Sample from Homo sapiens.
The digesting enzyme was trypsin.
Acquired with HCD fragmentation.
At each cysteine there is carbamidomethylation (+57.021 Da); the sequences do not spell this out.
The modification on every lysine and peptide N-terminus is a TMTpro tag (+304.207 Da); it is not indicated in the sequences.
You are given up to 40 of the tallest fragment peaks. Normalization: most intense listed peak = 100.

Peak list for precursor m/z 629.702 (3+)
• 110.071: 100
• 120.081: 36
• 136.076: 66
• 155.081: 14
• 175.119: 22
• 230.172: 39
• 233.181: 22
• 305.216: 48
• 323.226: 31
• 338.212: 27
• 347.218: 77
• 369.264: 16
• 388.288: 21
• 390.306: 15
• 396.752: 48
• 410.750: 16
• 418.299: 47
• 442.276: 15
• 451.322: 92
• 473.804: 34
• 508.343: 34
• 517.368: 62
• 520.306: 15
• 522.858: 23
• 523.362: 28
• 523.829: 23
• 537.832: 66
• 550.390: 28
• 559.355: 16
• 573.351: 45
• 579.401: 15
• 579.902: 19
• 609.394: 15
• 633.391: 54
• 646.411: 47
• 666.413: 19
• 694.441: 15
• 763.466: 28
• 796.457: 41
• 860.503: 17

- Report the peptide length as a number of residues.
  Length: 14 residues.

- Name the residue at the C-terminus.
  K (lysine).

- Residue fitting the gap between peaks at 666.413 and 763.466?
  For a gap of 97.053, the match is proline (P), with residue mass 97.053.

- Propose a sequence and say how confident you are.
  1. AGSLYLSGAPGTGK, 0.99

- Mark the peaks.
  136.08 [Imm-Y]; 305.22 [intact tag]; 451.32 [y1]; 508.34 [y2]; 520.31 [b3]; 609.39 [y3]; 633.39 [b4]; 666.41 [y4]; 763.47 [y5]; 796.46 [b5]

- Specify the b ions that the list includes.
  b3, b4 and b5.

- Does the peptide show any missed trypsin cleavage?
  None.

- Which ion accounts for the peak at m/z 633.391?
  It is b4 at m/z 633.391: the first 4 residues (AGSL), charge 1+.

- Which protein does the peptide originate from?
  Cell division control protein 6 homolog (CDC6, Q99741), residues 195 to 208.